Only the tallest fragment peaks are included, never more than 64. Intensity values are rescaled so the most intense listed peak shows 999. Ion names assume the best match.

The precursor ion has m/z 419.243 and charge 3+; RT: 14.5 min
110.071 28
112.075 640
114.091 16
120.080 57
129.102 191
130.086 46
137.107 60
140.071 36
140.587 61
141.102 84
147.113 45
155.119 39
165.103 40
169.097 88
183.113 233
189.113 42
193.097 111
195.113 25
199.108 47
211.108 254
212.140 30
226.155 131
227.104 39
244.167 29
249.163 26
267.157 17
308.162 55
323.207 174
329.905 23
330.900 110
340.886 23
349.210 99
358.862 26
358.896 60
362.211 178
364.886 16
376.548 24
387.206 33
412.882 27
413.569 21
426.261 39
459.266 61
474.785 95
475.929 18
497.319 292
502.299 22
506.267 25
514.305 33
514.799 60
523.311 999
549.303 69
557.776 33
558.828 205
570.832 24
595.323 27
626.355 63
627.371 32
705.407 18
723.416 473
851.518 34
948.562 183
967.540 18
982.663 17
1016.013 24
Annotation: y1 +K at 147.113, y2 +P at 244.167, y4 +PR at 497.319, y4 2+ at 249.163, y5 +E at 626.355, y6 +P at 723.416, y6 2+ at 362.211, y7 +K at 851.518, y7 2+ at 426.261, y8 +P at 948.562, y8 2+ at 474.785, y9 2+ +P at 523.311, y9 3+ at 349.210, y10 2+ +A at 558.828, b1 +[Acetyl]-P at 140.071, b2 +A at 211.108, b3 +P at 308.162, b5 2+ +PK at 267.157, y1-H2O at 129.102, y1-NH3 at 130.086, y2-H2O at 226.155, y6-H2O at 705.407, y9-H2O 2+ at 514.305, y9-NH3 2+ at 514.799, b2-H2O at 193.097, b4-H2O at 387.206, a1 at 112.075, a2 at 183.113, prec-NH3 3+ at 413.569, AP-CO internal at 141.102, AP internal at 169.097, PP internal at 195.113, PE-CO internal at 199.108, PE internal at 227.104, PPK internal at 323.207, PPKPE internal at 549.303
Likeliest peptide: [Acetyl]-PAPPKPEPRPK
Chance of being right: 0.99
Runners-up: none in contention
Molecular formula: C58H94N16O15
Calculated mass: 1254.7085 Da
Share of listed intensity explained: 84%
Cleavages seen: 9 of 10
Order not fixed by the main ion series: P8-R9

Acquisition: Species sampled: Homo sapiens. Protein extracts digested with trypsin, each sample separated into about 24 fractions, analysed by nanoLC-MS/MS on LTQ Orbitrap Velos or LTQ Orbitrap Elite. Protease used: trypsin. Fragmentation: HCD.